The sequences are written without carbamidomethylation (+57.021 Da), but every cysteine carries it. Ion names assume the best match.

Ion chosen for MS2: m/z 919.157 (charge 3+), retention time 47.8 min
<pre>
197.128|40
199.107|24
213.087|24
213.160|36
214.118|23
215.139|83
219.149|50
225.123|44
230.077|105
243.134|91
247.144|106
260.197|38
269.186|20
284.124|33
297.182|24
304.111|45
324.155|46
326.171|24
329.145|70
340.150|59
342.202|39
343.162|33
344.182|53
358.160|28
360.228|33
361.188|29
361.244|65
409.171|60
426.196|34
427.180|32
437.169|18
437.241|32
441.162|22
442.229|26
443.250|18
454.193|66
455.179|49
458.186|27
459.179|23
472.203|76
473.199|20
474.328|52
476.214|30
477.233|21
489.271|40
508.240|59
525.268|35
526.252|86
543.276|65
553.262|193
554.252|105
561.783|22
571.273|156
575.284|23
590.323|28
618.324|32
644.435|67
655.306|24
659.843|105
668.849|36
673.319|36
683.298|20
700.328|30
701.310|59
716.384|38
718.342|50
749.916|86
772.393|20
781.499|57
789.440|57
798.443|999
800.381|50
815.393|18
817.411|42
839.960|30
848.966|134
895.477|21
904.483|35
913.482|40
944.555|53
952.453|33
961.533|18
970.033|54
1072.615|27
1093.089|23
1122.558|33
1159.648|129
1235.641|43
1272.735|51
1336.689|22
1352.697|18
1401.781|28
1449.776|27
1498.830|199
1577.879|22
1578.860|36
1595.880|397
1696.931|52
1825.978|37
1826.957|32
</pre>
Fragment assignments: y2+ = 260.197, y3+ = 361.244, y4+ = 474.328, y6+ = 644.435, y7+ = 781.499, y8+ = 944.555, y9+ = 1072.615, y10+ = 1159.648, y11+ = 1272.735, y12+ = 1401.781, y13+ = 1498.830, y13++ = 749.916, y14+ = 1595.880, y14++ = 798.443, y15+ = 1696.931, y15++ = 848.966, y16+ = 1825.978, y16++ = 913.482, y17++ = 970.033, y19++ = 1093.089, b2+ = 243.134, b3+ = 358.160, b4+ = 472.203, b5+ = 571.273, b6+ = 718.342, b7+ = 817.411, y14-H2O+ = 1577.879, y14-NH3+ = 1578.860, y14-H2O++ = 789.440, y15-H2O++ = 839.960, y16-H2O++ = 904.483, b2-H2O+ = 225.123, b3-H2O+ = 340.150, b4-H2O+ = 454.193, b4-NH3+ = 455.179, b5-H2O+ = 553.262, b5-NH3+ = 554.252, b6-H2O+ = 700.328, b6-NH3+ = 701.310, b7-NH3+ = 800.381, b12-H2O+ = 1336.689, a2+ = 215.139, a5+ = 543.276, int TP = 199.107, int VI = 213.160, int NV = 214.118, int VF-CO = 219.149, int DN = 230.077, int VF = 247.144, int PPE = 324.155, int IET-H2O = 326.171, int DNV = 329.145, int VIE = 342.202, int LDN = 343.162, int IET = 344.182, int FVI = 360.228, int NVF = 361.188, int PPEL = 437.241, int LDNV = 442.229, int VIET = 443.250, int DNVF = 476.214, int FVIE = 489.271
ID: ELDNVFVIETPPELSQYHGILTIK
How sure: 0.99
Competing matches: n/a
PTMs: none
Theoretical neutral mass: 2754.4480 Da
Share of listed intensity explained: 80%
Backbone bonds with an ion: 20 of 23
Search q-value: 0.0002

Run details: Sampled organism(s): Pocillopora acuta. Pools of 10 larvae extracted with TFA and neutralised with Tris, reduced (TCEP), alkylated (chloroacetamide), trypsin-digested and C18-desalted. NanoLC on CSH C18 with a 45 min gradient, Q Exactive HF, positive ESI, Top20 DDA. Sample details: material: whole larvae (pool of 10); time: planula larva. The protein sample was treated with trypsin for digestion. Run on Q Exactive HF, fragmented with HCD.